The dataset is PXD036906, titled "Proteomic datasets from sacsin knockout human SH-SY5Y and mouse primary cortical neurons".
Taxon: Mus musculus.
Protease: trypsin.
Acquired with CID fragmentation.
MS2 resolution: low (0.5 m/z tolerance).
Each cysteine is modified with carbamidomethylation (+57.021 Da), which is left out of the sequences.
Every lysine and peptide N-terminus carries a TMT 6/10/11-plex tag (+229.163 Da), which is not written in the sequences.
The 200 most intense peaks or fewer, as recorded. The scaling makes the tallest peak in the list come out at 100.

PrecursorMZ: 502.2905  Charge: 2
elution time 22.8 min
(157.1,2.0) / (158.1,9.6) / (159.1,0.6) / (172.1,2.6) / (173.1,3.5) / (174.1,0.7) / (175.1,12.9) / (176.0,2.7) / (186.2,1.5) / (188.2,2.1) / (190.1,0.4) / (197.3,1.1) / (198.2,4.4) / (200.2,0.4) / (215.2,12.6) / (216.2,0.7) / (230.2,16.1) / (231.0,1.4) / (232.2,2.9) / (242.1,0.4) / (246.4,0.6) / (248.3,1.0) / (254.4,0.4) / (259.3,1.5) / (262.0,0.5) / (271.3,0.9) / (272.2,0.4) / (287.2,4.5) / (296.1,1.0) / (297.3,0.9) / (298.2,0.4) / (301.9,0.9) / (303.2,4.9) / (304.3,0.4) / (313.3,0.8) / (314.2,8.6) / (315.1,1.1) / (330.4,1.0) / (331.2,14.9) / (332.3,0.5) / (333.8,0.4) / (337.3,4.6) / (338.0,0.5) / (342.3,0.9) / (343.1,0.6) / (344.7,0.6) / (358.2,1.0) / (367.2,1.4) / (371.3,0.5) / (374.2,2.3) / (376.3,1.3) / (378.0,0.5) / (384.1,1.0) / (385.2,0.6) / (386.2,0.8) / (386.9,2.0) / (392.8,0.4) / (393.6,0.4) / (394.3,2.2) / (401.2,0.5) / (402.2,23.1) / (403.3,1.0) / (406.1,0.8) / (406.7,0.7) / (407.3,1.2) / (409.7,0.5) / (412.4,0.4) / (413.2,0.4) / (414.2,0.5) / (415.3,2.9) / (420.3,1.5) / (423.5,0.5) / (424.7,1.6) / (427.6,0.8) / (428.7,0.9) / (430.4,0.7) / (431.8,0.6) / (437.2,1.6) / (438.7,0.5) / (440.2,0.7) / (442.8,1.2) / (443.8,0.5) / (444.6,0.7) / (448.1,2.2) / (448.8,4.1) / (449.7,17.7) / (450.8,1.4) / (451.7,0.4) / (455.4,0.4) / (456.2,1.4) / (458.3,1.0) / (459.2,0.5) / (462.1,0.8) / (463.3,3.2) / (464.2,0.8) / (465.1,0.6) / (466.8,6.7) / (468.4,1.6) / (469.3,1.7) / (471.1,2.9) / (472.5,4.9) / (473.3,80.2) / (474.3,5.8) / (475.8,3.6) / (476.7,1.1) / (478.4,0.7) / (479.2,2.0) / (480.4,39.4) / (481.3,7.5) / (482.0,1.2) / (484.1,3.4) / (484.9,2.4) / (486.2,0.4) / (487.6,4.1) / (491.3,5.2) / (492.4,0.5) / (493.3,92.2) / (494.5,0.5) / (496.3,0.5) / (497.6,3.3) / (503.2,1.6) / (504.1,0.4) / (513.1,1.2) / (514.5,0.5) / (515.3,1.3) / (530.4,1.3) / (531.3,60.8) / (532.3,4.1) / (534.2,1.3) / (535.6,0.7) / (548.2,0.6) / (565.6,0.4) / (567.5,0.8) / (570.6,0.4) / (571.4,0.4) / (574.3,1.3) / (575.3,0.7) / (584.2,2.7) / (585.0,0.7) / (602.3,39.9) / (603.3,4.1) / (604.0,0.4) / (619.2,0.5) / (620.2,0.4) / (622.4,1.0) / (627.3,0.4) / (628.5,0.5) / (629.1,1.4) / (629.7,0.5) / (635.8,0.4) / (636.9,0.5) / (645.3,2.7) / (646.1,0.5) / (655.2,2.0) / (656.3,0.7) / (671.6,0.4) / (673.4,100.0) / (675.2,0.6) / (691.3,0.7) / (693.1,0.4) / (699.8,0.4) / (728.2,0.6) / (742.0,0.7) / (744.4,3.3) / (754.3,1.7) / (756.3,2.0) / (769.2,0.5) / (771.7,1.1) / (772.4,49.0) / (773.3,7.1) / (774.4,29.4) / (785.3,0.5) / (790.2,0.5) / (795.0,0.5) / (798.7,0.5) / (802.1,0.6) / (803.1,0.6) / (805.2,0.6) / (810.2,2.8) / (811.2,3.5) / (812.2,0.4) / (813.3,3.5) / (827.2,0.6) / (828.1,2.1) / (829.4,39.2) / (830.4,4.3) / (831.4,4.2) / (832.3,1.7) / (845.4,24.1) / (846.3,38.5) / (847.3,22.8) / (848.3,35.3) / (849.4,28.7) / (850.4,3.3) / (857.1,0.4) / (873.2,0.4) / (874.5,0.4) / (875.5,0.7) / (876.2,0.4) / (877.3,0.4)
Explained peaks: 175.1 -> y1 +R, 232.2 -> y2 +G, 473.3 -> y5 +AAV, 602.3 -> y6 +E, 673.4 -> y7 +A, 531.3 -> b3 +TAE, 772.4 -> b6 +AAV, 829.4 -> b7 +G, 157.1 -> y1-H2O, 158.1 -> y1-NH3, 314.2 -> y3-NH3, 303.2 -> a1, 374.2 -> a2, 744.4 -> a6, 331.2 -> y3 or b1, 402.2 -> y4 or b2, 493.3 -> parent-H2O++, 474.3 -> y5 isotope, 532.3 -> b3 isotope, 603.3 -> y6 isotope, 773.3 -> b6 isotope, 830.4 -> b7 isotope
Best candidate: TAEAAVGR, 0.99
Modified residues: only the fixed ones
Formula: C39[13C]4H75N12[15N]O14
Calculated monoisotopic mass: 1002.5661 Da
Precursor mass error: +0.3 ppm
Share of listed intensity explained: 54%
Backbone bonds with an ion: 5 of 7
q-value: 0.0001
Source protein: Serine/threonine-protein phosphatase 6 regulatory subunit 2 (Ppp6r2, Q8R3Q2)
Position in protein: 825-832
Taxon: Mus musculus